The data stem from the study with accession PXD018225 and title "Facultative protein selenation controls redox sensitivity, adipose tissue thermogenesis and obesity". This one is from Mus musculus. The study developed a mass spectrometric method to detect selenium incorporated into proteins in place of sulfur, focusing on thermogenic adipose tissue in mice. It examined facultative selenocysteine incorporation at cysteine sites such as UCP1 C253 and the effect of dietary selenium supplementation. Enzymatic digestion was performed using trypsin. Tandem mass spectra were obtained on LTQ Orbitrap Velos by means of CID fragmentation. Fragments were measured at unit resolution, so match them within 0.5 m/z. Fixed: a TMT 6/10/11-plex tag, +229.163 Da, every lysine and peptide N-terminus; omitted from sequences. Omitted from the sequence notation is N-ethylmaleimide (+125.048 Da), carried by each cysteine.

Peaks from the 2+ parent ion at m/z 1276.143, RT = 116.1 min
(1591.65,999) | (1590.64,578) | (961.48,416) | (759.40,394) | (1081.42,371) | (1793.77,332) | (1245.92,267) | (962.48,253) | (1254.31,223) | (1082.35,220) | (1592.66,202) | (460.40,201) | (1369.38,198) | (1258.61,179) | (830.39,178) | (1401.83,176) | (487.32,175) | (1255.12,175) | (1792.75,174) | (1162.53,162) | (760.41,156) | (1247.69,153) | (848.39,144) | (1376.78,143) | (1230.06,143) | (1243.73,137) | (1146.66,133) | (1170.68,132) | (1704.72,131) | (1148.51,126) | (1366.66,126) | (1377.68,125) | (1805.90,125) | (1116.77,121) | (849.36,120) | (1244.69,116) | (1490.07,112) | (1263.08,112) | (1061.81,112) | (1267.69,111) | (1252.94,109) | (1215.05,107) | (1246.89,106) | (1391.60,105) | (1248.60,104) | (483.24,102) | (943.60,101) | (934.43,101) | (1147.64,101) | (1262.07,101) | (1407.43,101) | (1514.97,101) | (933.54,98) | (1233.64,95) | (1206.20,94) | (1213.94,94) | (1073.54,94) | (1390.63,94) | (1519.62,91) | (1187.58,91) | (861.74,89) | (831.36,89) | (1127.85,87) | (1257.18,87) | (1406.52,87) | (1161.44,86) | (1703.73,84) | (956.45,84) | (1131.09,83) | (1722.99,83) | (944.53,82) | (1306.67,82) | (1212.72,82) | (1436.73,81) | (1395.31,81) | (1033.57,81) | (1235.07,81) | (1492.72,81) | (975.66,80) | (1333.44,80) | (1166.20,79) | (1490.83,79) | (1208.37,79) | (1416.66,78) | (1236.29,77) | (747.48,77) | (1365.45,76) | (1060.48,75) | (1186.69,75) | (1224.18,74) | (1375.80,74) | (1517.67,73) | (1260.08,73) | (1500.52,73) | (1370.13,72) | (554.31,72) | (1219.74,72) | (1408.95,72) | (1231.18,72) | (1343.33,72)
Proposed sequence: QEPYTLPQGFTWDALDLGDR (99%)
Mods: only the fixed ones | Molecular formula: C113[13C]4H172N27[15N]O36 | Calculated monoisotopic mass: 2550.2594 Da | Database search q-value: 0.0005 | Precursor neutral mass: 2550.271 Da | Order not fixed by the main ion series: Q1-E2, P3-T5, P7-Q8, W12-D13, A14-D16, L17-R20
Peak annotations: y4 = 460.40, y7 = 759.40, y9 = 1060.48, y10 = 1161.44, y12 = 1365.45, y14 = 1590.64, y15 = 1703.73, b2 = 487.32, b5 = 848.39, b6 = 961.48, b8 = 1186.69, b9 = 1243.73, b10 = 1390.63, b13 = 1792.75, b5-H2O = 830.39, b6-H2O = 943.60, a6 = 933.54, y7 isotope = 760.41, b6 isotope = 962.48, b9 isotope = 1244.69